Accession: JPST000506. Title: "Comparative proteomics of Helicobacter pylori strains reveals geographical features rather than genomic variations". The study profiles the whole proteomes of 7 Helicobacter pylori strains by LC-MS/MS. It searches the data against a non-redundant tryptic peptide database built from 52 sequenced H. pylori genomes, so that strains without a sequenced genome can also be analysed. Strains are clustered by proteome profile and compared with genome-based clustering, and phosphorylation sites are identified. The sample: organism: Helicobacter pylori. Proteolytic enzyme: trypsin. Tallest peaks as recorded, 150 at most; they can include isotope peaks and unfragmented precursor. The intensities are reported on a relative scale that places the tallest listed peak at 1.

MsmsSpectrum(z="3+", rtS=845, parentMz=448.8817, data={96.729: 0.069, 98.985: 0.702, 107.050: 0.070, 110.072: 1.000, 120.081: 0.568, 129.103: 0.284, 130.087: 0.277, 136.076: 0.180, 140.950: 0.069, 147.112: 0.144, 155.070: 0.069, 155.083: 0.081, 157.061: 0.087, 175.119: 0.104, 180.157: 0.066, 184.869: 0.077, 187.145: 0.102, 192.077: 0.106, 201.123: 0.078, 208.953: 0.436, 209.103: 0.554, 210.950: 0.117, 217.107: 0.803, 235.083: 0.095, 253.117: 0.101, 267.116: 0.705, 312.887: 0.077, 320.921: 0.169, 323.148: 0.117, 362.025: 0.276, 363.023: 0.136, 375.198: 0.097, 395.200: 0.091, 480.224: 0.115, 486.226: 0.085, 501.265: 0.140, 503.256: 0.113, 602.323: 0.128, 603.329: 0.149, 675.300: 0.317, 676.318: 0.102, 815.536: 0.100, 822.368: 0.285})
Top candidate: NSIAHFGDQAER (0.99)
Calculated monoisotopic mass: 1343.6218 Da | Intensity explained: 28% | Bond coverage: 6 of 11 | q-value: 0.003 | Observed mass: 1343.623 Da | Order not shown by the fragments: N1-A4, G7-D8, A10-E11
Annotated peaks: 110.072: immonium H, 120.081: immonium F, 675.300: y6, 822.368: y7, 480.224: y8 2+, 503.256: y4, 175.119: y1, 375.198: y3, 486.226: y4-NH3